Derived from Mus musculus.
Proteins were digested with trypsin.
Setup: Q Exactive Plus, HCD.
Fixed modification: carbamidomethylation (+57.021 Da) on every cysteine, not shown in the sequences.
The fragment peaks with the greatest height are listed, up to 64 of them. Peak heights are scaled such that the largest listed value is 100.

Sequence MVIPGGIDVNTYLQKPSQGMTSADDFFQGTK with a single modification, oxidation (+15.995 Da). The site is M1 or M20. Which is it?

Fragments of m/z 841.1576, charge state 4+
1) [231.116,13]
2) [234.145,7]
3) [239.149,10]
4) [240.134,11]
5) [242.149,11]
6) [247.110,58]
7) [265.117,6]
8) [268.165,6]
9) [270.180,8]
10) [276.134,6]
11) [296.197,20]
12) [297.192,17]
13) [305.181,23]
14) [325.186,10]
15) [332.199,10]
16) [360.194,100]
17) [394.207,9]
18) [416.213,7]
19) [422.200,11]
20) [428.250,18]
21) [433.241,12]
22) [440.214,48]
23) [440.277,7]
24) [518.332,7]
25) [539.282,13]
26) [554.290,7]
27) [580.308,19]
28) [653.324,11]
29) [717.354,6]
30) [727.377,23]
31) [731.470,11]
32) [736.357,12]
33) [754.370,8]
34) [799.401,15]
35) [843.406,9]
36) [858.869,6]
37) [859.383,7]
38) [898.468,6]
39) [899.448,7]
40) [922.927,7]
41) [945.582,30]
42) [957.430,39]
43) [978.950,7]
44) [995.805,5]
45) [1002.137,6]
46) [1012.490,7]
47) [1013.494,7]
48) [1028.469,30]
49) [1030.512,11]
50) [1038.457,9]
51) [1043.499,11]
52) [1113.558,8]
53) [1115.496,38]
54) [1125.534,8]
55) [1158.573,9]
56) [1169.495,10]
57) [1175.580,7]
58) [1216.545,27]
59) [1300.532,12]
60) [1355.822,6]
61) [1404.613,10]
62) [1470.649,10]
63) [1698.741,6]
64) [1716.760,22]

The modification is placed on M1, which gives M[Oxidation]VIPGGIDVNTYLQKPSQGMTSADDFFQGTK. Judged by b2 at 247.110, b3 at 360.194 and y16 at 1716.760, the fit is to M1 and not to M20.

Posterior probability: 0.99
Peak annotations: int(LQ) = 242.149, b2 = 247.110, int(TY) = 265.117, int(IPG) = 268.165, int(FQ) = 276.134, b3-64 = 296.197, y3 = 305.181, int(IPGG) = 325.186, a3 = 332.199, b3 = 360.194, y4-17 = 416.213, y4 = 433.241, int(PGGID) = 440.214, int(PGGIDV) = 539.282, y5 = 580.308, y6 = 727.377, b8 = 799.401, b9 = 898.468, y17^2+ = 922.927, y8 = 957.430, y9 = 1028.469, y19^2+ = 1043.499, b11 = 1113.558, y10 = 1115.496, b22-18^2+ = 1158.573, y11 = 1216.545, y13 = 1404.613, y16-18 = 1698.741, y16 = 1716.760